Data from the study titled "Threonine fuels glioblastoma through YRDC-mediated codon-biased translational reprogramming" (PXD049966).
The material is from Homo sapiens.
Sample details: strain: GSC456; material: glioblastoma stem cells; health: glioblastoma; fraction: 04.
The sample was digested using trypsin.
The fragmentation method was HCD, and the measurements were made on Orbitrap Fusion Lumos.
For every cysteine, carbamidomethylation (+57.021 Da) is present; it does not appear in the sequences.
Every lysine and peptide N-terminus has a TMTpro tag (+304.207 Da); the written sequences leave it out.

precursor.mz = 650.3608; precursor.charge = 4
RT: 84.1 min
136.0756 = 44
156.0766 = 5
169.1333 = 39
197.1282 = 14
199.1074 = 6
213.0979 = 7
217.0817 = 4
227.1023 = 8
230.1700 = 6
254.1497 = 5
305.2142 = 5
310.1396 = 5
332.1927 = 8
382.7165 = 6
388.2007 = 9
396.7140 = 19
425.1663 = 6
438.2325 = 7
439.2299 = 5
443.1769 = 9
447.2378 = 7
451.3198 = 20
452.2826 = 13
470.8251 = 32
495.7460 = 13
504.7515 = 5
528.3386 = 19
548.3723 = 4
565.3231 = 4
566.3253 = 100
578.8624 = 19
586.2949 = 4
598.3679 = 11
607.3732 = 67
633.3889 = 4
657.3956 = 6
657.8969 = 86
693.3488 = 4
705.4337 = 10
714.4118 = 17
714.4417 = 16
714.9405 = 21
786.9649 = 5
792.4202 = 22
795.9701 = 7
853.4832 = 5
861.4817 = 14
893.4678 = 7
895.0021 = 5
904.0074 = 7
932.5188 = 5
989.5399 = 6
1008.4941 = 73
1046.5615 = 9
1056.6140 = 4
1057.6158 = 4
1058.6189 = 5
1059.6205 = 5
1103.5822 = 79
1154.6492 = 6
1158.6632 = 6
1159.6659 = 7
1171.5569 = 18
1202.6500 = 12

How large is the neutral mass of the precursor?
M = (m/z − 1.00728) × 4 = 2597.414 Da.

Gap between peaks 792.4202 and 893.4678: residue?
The gap is 101.0476, which matches threonine (T), residue mass 101.0477.

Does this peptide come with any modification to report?
Negative.

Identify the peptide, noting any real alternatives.
FNPETDYLTGTDGKK
Conf.: 99%
Competing matches: none in contention

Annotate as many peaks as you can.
{"136.0756": "Imm-Y", "199.1074": "internal PE-CO", "217.0817": "internal TD", "227.1023": "internal PE", "305.2142": "tag ion", "443.1769": "internal PETD", "451.3198": "y1", "452.2826": "b1", "470.8251": "y3^2", "528.3386": "y4^2", "566.3253": "b2", "578.8624": "y5^2", "598.3679": "y6-H2O^2", "607.3732": "y6^2", "657.8969": "y7^2", "705.4337": "y8-H2O^2", "714.4417": "y8^2", "714.9405": "y8^2 isotope", "786.9649": "y9-H2O^2", "792.4202": "b4", "795.9701": "y9^2", "853.4832": "y10^2", "893.4678": "b5", "895.0021": "y11-H2O^2", "904.0074": "y11^2", "1008.4941": "b6", "1171.5569": "b7"}

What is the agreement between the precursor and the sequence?
Calc. m/z 650.3612, error -0.7 ppm.